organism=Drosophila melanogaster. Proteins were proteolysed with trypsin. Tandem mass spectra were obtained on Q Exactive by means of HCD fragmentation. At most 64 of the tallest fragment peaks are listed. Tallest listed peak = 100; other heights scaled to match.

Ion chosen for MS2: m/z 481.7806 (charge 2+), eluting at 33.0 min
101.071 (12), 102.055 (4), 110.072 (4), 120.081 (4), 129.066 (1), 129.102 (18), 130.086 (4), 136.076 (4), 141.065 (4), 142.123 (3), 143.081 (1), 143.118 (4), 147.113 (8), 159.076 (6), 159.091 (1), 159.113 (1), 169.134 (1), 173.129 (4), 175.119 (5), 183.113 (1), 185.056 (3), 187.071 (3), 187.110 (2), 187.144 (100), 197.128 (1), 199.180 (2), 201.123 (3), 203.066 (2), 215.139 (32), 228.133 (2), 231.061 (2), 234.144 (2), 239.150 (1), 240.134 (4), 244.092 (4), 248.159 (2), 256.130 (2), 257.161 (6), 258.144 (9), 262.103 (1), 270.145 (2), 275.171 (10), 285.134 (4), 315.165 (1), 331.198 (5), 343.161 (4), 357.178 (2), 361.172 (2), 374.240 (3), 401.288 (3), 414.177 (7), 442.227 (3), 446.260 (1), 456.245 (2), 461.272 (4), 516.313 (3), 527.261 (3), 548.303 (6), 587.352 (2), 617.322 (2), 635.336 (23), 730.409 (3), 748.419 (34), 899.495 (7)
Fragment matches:
147.113  y1
275.171  y2
374.240  y3
461.272  y4
548.303  y5
635.336  y6
748.419  y7
215.139  b2
129.102  y1-H2O
130.086  y1-NH3
257.161  y2-H2O
258.144  y2-NH3
617.322  y6-H2O
730.409  y7-H2O
197.128  b2-H2O
187.144  a2
173.129  internal LS-CO
183.113  internal LS-H2O
201.123  internal LS
228.133  internal VQ
244.092  internal SSS-H2O
262.103  internal SSS
315.165  internal SVQ
361.172  internal SSSV
101.071  immonium Q
Possible identities:
#1 TLLSSSVQK	99%
Modified residues: none; Elemental formula: C41H75N11O15; Calculated mass: 961.5444 Da; Precursor error: +2.3 ppm; Backbone bonds with an ion: 7 of 8; Stretches of unproven order: T1-L2